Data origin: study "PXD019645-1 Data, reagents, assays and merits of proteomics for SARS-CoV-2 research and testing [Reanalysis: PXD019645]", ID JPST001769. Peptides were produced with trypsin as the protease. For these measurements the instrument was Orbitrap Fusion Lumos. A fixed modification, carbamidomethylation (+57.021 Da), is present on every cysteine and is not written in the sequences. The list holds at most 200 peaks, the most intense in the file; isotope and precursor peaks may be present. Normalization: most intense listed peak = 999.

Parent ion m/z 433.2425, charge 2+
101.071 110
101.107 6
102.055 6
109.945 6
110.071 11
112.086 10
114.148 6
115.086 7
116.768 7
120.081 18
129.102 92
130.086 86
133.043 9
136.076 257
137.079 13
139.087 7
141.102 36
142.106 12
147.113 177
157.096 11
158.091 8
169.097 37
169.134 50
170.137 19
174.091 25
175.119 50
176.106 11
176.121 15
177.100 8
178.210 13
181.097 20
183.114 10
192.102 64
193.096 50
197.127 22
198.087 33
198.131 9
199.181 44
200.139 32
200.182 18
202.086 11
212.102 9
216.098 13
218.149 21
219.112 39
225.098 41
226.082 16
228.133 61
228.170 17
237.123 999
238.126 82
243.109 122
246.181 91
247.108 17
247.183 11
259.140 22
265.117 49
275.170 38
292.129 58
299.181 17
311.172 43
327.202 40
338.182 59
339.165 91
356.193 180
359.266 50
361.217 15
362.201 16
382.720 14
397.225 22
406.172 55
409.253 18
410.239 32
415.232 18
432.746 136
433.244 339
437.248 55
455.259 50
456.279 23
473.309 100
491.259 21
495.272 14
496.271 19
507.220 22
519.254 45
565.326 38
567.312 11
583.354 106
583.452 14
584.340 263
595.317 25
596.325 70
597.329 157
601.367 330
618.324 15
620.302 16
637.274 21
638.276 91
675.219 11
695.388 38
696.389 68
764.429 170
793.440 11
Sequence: TYQNLVK (99%)
Molecular formula: C39H64N10O12
Mass error: -0.1 ppm
Precursor neutral mass: 864.470 Da
Annotated peaks:
* 101.071 = imm(Q)
* 101.107 = imm(K)
* 129.102 = y1-H2O+
* 130.086 = y1-NH3+
* 136.076 = imm(Y)
* 137.079 = imm(Y) 13C
* 147.113 = y1+
* 200.139 = int(NL-CO)
* 228.133 = int(NL)
* 228.170 = y2-H2O+
* 237.123 = a2+
* 238.126 = a2+ 13C
* 243.109 = int(QN)
* 246.181 = y2+
* 247.108 = b2-H2O+
* 247.183 = y2+ 13C
* 265.117 = b2+
* 292.129 = int(YQ)
* 327.202 = int(NLV)
* 356.193 = int(QNL)
* 359.266 = y3+
* 382.720 = y6++
* 406.172 = int(YQN)
* 433.244 = parent++
* 455.259 = int(QNLV)
* 456.279 = y4-NH3+
* 473.309 = y4+
* 507.220 = b4+
* 519.254 = int(YQNL)
* 584.340 = y5-NH3+
* 601.367 = y5+
* 620.302 = b5+
* 764.429 = y6+